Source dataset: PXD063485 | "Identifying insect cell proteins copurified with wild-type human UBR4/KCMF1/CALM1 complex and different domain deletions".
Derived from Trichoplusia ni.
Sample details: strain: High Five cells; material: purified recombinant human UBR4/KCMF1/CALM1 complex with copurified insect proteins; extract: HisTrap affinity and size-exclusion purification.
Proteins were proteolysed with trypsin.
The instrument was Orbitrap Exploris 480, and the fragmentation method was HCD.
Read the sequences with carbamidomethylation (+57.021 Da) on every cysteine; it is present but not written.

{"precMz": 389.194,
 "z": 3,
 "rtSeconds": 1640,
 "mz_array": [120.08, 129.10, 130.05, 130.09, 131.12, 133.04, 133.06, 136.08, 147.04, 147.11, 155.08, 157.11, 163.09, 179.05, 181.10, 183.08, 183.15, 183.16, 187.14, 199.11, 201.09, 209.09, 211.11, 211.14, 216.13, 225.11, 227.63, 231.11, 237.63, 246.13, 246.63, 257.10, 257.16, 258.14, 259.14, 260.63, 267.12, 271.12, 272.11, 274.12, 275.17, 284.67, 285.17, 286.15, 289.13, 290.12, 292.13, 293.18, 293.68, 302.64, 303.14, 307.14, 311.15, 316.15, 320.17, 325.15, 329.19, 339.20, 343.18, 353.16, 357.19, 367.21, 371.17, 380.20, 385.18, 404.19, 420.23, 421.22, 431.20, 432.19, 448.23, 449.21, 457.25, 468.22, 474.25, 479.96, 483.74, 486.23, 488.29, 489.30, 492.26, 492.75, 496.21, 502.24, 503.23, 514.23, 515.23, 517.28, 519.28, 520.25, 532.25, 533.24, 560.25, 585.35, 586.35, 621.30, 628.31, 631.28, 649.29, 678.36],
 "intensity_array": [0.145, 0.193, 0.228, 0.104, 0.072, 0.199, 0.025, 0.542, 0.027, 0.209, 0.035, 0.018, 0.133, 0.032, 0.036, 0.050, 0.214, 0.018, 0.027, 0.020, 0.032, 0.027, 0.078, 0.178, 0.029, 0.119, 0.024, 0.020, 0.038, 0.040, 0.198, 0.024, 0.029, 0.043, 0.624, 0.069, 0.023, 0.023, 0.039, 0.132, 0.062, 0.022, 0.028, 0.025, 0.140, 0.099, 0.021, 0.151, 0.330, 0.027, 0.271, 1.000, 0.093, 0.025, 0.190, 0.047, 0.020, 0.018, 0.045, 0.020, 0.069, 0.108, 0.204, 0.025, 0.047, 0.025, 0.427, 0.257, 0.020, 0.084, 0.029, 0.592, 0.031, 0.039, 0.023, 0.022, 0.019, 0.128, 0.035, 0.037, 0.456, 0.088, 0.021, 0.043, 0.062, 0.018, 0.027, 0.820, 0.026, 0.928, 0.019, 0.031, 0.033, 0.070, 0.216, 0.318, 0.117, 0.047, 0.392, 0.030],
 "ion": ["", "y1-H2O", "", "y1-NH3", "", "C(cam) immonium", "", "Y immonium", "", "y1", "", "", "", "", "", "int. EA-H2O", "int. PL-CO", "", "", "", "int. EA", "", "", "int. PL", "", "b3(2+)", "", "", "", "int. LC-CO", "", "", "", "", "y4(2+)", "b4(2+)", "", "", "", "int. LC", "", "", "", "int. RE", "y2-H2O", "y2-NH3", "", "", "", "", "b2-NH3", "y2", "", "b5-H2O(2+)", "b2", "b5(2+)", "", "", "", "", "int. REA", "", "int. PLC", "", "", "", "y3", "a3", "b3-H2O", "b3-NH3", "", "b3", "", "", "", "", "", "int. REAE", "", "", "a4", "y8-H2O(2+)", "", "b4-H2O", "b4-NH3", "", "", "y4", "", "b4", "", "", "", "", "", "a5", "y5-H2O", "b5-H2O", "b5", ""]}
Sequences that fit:
#1 YREAEPLCK: secure
Modifications: only the fixed ones
Calculated mass: 1164.5597 Da
Protein's organism: Trichoplusia ni
Neutral mass: 1164.560 Da
Residues whose order the peaks leave open: Y1-R2